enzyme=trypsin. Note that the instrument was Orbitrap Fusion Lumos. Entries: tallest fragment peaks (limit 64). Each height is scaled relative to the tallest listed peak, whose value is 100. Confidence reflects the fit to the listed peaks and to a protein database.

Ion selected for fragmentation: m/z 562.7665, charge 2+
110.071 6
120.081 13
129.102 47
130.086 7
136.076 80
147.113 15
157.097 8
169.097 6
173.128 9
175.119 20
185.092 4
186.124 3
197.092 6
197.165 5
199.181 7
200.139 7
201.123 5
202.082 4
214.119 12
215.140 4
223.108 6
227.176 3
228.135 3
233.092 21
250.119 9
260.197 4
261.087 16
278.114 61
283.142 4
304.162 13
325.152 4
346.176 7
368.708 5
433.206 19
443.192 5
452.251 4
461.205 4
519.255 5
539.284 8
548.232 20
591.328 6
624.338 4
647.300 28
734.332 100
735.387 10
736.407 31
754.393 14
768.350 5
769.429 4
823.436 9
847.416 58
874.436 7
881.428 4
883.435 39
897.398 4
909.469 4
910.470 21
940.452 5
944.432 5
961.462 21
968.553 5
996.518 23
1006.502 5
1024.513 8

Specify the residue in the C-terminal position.
It is arginine (R).

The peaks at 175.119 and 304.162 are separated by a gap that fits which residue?
Delta = 129.043; match: glutamate (E) (residue mass 129.043).

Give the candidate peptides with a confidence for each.
YNISVDEER
Confidence: very high

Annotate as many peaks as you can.
imm Y	136.076
internal IS-CO	173.128
y1	175.119
internal NI-CO	200.139
internal IS	201.123
internal NI	228.135
a2	250.119
b2-NH3	261.087
b2	278.114
y2	304.162
y3	433.206
b4-NH3	461.205
y4	548.232
y5	647.300
y6	734.332
y7	847.416
y8-NH3	944.432
y8	961.462